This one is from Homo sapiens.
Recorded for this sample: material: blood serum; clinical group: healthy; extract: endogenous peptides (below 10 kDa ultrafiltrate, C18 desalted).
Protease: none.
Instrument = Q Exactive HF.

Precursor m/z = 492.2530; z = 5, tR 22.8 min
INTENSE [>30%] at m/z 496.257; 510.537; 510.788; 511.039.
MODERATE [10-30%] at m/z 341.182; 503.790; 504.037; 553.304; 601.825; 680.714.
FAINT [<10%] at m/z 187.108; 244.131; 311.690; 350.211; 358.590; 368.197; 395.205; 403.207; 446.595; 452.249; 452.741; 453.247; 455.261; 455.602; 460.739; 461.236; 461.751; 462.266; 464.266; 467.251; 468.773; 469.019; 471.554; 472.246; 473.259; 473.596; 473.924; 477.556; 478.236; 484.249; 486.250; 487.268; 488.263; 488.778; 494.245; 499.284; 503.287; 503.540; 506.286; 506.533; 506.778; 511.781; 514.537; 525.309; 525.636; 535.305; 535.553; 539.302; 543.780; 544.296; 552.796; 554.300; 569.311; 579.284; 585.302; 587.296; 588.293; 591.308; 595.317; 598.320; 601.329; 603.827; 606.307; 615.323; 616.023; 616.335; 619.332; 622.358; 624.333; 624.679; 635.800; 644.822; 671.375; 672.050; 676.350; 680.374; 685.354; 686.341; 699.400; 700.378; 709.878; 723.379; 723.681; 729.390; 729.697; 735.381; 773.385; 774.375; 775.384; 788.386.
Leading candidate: TGLSTRNQETYETLKHEKPPQ (prob. 90%)
PTMs: none; Monoisotopic mass: 2456.2296 Da; Share of listed intensity explained: 9%; Backbone bonds with an ion: 10 of 20; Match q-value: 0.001; Species: Homo sapiens; Neutral mass: 2456.229 Da; Residues whose order the peaks leave open: T1-R6, N7-E9, L14-K15, E17-K18, P20-Q21
Annotated peaks: 244.131 y2 | 341.182 y3 | 598.320 y5 | 735.381 y6 | 368.197 y6^2 | 488.778 y8^2 | 539.302 y9^2 | 603.827 y10^2 | 685.354 y11^2 | 616.335 b6 | 494.245 b9^2 | 452.249 y4-NH3 | 595.317 y10-NH3^2 | 676.350 y11-H2O^2